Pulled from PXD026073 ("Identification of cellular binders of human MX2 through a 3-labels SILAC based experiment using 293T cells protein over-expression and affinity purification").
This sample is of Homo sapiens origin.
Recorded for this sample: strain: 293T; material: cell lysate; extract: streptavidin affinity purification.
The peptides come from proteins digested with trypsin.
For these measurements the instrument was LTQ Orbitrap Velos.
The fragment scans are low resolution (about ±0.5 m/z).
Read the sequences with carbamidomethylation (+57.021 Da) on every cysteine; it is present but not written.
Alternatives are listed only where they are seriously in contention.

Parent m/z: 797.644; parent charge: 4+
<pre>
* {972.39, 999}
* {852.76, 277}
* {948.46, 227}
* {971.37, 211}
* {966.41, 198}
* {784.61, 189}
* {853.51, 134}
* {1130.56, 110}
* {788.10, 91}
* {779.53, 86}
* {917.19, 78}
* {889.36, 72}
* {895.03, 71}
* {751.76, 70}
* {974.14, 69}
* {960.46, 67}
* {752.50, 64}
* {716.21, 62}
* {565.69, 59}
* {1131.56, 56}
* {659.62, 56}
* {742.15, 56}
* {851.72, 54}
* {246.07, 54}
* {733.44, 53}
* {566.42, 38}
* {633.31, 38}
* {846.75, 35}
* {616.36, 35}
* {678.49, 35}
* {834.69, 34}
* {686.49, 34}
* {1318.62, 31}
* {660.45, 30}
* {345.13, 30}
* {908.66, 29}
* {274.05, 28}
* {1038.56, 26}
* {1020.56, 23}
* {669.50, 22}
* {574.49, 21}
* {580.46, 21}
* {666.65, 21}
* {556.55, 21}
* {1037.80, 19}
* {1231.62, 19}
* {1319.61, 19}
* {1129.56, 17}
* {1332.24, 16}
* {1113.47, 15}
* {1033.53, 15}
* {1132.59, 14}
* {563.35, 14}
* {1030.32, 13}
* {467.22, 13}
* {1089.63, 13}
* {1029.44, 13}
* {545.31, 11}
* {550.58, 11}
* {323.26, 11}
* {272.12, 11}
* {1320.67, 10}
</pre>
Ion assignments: 788.10 [y7] | 1130.56 [y11] | 1318.62 [y13] | 917.19 [y18^2+] | 974.14 [y19^2+] | 948.46 [y26^3+] | 972.39 [y27^3+] | 274.05 [b2] | 345.13 [b3] | 633.31 [b5] | 1020.56 [b18-H2O^2+] | 246.07 [a2] | 852.76 [y24^3+ or y17^2+] | 1131.56 [y11 isotope] | 1319.61 [y13 isotope]
Top candidate: CIACQCPSK(+8)QNQTTAISTPASSEISK(+8)APK(+8) 0.99
Modified residues: a heavy SILAC label on K9, a heavy SILAC label on K26 and a heavy SILAC label on K29
Calculated monoisotopic mass: 3186.5534 Da
Bonds covered: 8 of 28
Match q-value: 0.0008
Taxon: Homo sapiens
Neutral mass: 3186.547 Da
Order taken from the database: C1-I2, C4-Q5, C6-Q10, Q12-I16, S17-T18, P19-S22, E23-K29